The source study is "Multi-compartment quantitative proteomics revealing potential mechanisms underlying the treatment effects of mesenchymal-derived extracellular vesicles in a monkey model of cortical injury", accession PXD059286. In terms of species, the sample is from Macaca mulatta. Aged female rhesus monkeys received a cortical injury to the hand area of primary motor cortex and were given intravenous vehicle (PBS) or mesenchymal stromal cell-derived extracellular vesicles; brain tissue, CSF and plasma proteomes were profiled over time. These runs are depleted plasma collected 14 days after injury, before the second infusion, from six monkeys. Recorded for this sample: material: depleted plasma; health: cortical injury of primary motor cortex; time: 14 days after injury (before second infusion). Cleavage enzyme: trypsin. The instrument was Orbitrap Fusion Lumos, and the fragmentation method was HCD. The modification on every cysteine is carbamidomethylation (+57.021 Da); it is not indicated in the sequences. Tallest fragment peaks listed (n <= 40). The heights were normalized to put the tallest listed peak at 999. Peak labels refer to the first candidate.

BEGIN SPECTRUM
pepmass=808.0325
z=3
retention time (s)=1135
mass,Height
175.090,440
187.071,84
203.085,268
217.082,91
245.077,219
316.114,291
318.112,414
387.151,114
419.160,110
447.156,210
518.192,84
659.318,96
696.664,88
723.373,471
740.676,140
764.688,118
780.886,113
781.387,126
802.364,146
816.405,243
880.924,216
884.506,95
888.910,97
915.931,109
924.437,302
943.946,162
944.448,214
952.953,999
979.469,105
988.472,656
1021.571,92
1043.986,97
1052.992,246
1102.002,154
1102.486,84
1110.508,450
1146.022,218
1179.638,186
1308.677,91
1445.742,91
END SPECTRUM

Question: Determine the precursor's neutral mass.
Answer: First m/z − 1.00728, then × 3: 2421.076 Da.

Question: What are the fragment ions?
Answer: a2 at 175.090; int(AD) at 187.071; b2 at 203.085; int(SE) at 217.082; int(DE) at 245.077; int(ADE) at 316.114; b3 at 318.112; int(ADEA) at 387.151; a4 at 419.160; b4 at 447.156; b5 at 518.192; y13++ at 723.373; y21+++ at 740.676; y14++ at 780.886; y14++ isotope at 781.387; precursor-NH3+++ at 802.364; y15++ at 816.405; y16++ at 880.924; y8 at 884.506; y17-NH3++ at 915.931; y17++ at 924.437; y18-H2O++ at 943.946; y18-NH3++ at 944.448; y18++ at 952.953; y19-H2O++ at 979.469; y19++ at 988.472; y9 at 1021.571; y20-H2O++ at 1043.986; y20++ at 1052.992; y21-NH3++ at 1102.002; y21++ at 1110.508; y22++ at 1146.022; y11 at 1179.638; y12 at 1308.677; y13 at 1445.742

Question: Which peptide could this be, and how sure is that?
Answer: MADEAGSEADHEGTHSTKRGHAK
Est. probability: 99%